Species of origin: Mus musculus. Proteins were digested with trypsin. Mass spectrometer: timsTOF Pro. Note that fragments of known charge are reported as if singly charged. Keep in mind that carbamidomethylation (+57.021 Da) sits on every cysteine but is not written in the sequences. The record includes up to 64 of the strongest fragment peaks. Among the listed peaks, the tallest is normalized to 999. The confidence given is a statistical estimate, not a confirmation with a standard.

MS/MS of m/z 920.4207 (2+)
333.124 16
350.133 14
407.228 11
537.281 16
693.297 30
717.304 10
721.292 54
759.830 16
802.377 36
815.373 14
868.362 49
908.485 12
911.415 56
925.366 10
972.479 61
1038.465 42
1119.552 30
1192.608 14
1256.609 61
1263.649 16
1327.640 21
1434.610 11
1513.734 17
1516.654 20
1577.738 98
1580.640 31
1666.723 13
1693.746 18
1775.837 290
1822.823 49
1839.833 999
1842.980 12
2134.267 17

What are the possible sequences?
1. FDSYAHFGIHEEM[+15.9949]LK (confidence 99%)

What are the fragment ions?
{"1839.833": "precursor", "1577.738": "y13", "972.479": "y8", "1256.609": "y10", "911.415": "precursor-H2O 2+", "721.292": "b6", "868.362": "b7", "1038.465": "b9", "802.377": "y6", "1580.640": "b13", "1119.552": "y9", "693.297": "a6", "1327.640": "y11", "1516.654": "b13-CH4SO", "1693.746": "b14", "1513.734": "y13-CH4SO", "1263.649": "y11-CH4SO", "350.133": "b3", "1192.608": "y10-CH4SO", "908.485": "y8-CH4SO", "407.228": "y3", "717.304": "b12 2+", "925.366": "b8"}

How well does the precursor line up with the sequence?
theoretical_mz=920.4222; error=-1.6 ppm.

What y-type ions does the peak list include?
y3, y6, y8, y9, y10, y11 and y13.